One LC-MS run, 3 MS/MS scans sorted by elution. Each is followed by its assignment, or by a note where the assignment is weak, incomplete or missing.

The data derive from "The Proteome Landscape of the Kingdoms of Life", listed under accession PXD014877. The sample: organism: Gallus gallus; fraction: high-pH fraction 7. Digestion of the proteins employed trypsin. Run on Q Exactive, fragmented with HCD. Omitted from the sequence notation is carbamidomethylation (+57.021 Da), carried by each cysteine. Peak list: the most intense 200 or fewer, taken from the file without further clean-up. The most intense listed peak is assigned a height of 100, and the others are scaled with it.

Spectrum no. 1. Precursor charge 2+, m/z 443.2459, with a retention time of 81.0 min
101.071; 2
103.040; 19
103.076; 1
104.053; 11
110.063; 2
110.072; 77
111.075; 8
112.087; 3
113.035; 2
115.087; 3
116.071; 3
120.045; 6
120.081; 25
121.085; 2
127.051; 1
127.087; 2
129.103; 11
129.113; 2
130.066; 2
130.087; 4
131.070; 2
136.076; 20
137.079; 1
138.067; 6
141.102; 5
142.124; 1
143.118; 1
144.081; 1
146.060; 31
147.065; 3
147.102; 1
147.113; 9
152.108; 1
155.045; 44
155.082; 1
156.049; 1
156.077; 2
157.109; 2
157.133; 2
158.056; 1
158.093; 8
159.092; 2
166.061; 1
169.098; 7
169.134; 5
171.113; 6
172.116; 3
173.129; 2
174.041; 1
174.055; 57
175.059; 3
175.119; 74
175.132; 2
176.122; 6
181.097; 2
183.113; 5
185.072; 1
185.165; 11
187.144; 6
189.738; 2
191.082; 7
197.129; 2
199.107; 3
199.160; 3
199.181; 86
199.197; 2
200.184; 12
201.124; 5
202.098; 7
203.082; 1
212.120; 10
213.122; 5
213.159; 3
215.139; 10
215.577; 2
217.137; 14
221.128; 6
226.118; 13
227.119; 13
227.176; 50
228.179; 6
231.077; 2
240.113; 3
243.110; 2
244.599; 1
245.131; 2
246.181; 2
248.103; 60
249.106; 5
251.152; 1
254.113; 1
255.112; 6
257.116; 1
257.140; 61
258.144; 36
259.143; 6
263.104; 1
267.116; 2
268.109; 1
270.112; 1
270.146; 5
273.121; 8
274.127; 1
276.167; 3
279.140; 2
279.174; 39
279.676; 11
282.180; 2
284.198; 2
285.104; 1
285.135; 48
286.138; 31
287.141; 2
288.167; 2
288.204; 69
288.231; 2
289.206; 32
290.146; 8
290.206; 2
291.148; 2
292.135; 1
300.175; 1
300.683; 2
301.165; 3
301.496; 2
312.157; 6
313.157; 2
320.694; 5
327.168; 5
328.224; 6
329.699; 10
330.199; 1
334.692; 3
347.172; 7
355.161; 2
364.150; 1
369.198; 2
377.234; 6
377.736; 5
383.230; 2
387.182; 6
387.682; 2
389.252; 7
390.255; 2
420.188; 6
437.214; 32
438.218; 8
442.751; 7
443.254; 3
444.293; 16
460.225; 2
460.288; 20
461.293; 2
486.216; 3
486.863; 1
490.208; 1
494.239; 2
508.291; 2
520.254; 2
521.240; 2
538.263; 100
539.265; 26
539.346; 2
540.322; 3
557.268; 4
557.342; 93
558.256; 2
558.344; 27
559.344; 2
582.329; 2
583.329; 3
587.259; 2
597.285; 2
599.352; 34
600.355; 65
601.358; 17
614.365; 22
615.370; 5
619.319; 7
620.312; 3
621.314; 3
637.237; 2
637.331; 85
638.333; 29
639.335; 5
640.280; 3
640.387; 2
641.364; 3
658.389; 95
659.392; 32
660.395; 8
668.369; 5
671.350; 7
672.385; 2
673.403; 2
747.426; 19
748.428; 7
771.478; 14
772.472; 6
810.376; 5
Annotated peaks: none
First choice: none found

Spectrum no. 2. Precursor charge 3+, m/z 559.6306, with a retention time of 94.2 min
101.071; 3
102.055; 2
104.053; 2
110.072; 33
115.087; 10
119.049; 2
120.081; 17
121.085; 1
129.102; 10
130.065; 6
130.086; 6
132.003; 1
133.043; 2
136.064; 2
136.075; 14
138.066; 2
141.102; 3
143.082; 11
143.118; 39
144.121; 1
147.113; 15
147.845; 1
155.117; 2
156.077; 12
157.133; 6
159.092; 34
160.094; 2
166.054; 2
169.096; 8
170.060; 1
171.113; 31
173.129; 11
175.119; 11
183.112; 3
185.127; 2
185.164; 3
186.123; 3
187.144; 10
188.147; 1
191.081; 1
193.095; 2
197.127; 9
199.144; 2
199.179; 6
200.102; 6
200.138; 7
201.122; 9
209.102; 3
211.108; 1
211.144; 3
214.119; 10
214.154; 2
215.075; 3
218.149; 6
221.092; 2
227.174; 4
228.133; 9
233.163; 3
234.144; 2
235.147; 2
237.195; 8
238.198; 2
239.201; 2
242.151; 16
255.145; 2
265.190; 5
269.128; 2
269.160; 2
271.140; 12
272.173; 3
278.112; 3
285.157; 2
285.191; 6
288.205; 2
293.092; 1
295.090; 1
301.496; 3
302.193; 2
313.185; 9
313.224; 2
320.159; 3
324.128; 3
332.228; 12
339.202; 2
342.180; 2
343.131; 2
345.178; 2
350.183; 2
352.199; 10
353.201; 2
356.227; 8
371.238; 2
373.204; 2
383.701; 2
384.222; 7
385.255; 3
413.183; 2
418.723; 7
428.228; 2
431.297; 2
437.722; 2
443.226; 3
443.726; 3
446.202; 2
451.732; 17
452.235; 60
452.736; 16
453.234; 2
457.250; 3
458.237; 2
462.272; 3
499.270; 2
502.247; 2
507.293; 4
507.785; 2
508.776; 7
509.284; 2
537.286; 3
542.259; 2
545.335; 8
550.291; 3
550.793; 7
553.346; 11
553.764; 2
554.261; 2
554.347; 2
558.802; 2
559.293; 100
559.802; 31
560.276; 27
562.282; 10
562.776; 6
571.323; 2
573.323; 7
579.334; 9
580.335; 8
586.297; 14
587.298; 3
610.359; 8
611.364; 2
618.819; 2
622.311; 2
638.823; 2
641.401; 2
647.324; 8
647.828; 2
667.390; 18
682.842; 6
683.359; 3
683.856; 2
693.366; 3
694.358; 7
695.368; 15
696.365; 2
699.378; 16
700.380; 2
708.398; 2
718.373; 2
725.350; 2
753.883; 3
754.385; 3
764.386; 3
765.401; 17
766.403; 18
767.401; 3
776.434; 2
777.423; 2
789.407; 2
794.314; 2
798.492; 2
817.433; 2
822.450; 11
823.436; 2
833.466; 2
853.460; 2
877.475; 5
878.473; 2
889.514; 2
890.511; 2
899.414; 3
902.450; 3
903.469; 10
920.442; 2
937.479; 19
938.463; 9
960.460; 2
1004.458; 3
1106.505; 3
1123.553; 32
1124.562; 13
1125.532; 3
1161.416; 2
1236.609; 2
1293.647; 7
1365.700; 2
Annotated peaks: y(1) +R 175.119 | y(4) +HHH 586.297 | y(11) 1293.647 | y(11)(2+) 647.324 | y(12)(2+) +A 682.842 | y(13)(2+) +A 718.373 | y(14)(2+) +A 753.883 | y(15)(2+) +A 789.407 | b(2) +VA 171.113 | b(3) +A 242.151 | b(4) +A 313.185 | b(5) +A 384.222 | b(10) 877.475 | b(14) 1365.700 | b(14)(2+) 683.359 | y(11)-NH3(2+) 638.823 | b(12)-H2O(2+) 537.286 | a(2) 143.118 | a(3) 214.154 | a(4) 285.191 | a(5) 356.227 | internal AAA 214.119 | internal AAAA 285.157 | imm H 110.072 | a(2) isotope 144.121 | y(4) isotope 587.298 | y(11)(2+) isotope 647.828 | b(14)(2+) isotope 683.856 | y(14)(2+) isotope 754.385 | b(10) isotope 878.473
First choice: VAAAAAAITHVDHHHR
Assignment confidence: leaning

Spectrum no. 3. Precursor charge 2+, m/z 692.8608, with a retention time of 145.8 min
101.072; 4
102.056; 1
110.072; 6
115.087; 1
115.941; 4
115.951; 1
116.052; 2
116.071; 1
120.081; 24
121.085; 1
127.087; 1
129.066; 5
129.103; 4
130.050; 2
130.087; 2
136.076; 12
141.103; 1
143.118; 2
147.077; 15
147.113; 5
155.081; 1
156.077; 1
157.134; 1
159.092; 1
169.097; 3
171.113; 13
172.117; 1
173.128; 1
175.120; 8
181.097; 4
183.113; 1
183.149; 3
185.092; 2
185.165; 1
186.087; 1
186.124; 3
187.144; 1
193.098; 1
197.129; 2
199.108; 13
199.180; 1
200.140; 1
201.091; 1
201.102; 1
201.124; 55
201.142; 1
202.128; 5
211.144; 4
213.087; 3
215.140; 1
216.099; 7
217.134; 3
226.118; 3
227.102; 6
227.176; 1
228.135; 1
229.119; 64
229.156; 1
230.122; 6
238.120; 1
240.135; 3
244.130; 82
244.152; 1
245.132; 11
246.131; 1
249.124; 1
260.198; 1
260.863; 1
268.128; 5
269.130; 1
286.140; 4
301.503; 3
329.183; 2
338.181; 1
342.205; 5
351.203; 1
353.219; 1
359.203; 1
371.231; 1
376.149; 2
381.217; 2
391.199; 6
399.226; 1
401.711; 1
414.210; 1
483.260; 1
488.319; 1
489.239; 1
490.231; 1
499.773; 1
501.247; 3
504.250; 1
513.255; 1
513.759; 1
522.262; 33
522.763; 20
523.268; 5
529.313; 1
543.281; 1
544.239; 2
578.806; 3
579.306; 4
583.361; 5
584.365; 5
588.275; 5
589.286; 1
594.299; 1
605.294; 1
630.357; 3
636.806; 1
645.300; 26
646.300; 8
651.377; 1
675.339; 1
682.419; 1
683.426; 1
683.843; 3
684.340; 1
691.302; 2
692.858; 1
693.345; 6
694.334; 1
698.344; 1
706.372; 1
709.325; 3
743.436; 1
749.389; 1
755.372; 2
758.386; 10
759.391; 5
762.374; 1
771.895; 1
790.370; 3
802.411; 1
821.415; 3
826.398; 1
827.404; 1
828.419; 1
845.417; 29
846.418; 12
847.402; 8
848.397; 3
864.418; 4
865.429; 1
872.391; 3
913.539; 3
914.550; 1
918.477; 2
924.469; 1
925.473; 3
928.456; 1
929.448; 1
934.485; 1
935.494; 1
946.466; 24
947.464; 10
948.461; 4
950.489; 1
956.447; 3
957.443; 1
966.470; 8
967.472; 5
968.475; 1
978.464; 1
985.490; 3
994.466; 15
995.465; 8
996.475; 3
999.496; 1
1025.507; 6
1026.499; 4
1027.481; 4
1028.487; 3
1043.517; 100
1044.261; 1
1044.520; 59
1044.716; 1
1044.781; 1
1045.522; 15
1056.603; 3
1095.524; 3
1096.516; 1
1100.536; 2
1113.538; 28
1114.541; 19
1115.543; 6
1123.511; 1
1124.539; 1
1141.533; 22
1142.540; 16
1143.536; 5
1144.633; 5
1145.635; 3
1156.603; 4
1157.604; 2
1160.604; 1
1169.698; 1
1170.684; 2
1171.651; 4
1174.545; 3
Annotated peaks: y(1) +R 175.120 | y(2) +Y 338.181 | y(3) +Y 501.247 | y(4) +S 588.275 | y(5) +G 645.300 | y(6) +L 758.386 | y(7) +S 845.417 | y(8) +T 946.466 | y(9) +P 1043.517 | y(9)(2+) 522.262 | y(10) +L 1156.603 | y(10)(2+) 578.806 | b(2) +DL 229.119 | b(3) +L 342.205 | y(7)-H2O(2+) 414.210 | y(8)-H2O 928.456 | y(9)-H2O 1025.507 | y(9)-H2O(2+) 513.255 | a(2) 201.124 | precursor(2+) 692.858 | internal LG-CO 143.118 | internal LG 171.113 | internal PT-H2O 181.097 | internal LP-CO 183.149 | internal PT 199.108 | internal LL-CO 199.180 | internal LP 211.144 | internal LL 227.176 | internal PTS-H2O 268.128 | internal PTS 286.140 | internal LPTS 399.226 | internal PTSLGS 543.281 | imm Y 136.076 | internal LG isotope 172.117 | a(2) isotope 202.128 | b(2) isotope 230.122 | internal PTS-H2O isotope 269.130 | y(9)-H2O(2+) isotope 513.759 | y(9)(2+) isotope 522.763 | y(9)(2+) 2nd isotope 523.268 | y(10)(2+) isotope 579.306 | y(5) isotope 646.300 | y(6) isotope 759.391 | y(7) isotope 846.418 | y(8) isotope 947.464 | y(8) 2nd isotope 948.461 | y(9) isotope 1044.520 | y(9) 2nd isotope 1045.522 | y(10) isotope 1157.604
First choice: DLLPTSLGSYYR
Assignment confidence: confident
Formula: C63H97N15O20 | Theoretical neutral mass: 1383.7034 Da | Mass error: +2.6 ppm | Bonds covered: 10 of 11 | Source protein: Receptor-type tyrosine-protein phosphatase gamma (PTPRG, Q98936) | Taxon: Gallus gallus | Residues whose order the peaks leave open: D1-L2